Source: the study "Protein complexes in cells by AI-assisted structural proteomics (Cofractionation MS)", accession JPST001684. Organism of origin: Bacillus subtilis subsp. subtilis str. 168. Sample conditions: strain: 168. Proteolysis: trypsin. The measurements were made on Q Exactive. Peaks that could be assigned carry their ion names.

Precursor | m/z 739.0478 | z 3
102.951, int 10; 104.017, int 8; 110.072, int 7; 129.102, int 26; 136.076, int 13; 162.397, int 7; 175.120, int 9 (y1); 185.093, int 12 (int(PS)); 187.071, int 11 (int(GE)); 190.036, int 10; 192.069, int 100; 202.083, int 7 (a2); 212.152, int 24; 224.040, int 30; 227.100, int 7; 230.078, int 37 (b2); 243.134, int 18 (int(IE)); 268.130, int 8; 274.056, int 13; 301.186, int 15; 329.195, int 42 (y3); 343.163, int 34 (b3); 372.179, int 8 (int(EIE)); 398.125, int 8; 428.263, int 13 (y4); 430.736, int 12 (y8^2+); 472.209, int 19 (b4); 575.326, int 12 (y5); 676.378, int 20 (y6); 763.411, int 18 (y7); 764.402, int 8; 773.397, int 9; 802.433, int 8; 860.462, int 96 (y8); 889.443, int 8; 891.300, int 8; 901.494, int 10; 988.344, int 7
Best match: NDIEIEVKDGELPSTFVPGR - 0.99
Molecular formula: C97H155N25O34 | Calculated monoisotopic mass: 2214.1168 Da | Backbone bonds with an ion: 10 of 19 | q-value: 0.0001 | Protein's organism: Bacillus subtilis | Observed mass: 2214.122 Da | Stretches of unproven order: N1-D2, I5-L12, P18-G19